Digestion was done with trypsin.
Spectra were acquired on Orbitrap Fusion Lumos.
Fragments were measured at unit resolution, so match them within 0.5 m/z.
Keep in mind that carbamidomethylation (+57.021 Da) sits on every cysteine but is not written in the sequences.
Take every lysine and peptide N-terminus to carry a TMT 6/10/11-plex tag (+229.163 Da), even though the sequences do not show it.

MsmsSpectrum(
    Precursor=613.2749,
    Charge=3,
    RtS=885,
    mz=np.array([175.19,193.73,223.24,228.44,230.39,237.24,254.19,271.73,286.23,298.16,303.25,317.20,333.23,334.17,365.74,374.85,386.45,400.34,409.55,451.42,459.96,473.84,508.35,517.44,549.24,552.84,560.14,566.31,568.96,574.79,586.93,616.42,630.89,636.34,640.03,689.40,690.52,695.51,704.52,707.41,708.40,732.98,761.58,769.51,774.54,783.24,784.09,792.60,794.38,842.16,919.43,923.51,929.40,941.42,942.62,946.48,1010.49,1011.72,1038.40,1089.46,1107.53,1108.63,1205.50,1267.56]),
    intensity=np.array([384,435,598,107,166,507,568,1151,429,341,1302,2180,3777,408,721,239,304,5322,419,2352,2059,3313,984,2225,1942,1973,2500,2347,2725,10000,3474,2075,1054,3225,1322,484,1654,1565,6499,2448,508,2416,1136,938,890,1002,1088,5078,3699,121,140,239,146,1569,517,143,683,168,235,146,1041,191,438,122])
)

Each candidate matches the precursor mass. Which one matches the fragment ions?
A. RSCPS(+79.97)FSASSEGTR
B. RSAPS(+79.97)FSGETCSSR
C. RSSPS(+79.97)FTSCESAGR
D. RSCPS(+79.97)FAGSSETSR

Select A (RSCPS(+79.97)FSASSEGTR).

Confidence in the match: confident, 99%
Annotation: 175.19 y1, 333.23 y3, 549.24 y5, 636.34 y6, 707.41 y7, 794.38 y8, 941.42 y9, 1205.50 y11, 386.45 b1, 193.73 b1 2+, 237.24 b2 2+, 317.20 b3 2+, 365.74 b4 2+, 566.31 b7 2+, 923.51 y9-H2O, 1010.49 y10-H3PO4, 1107.53 y11-H3PO4, 1267.56 y12-H3PO4, 616.42 b3-NH3, 400.34 b5-H3PO4 2+, 946.48 b6-H3PO4, 473.84 b6-H3PO4 2+, 517.44 b7-H3PO4 2+, 552.84 b8-H3PO4 2+, 640.03 b10-H3PO4 2+, 704.52 b11-H3PO4 2+, 732.98 b12-H3PO4 2+, 783.24 b13-H3PO4 2+, 708.40 y7 isotope, 942.62 y9 isotope, 1108.63 y11-H3PO4 isotope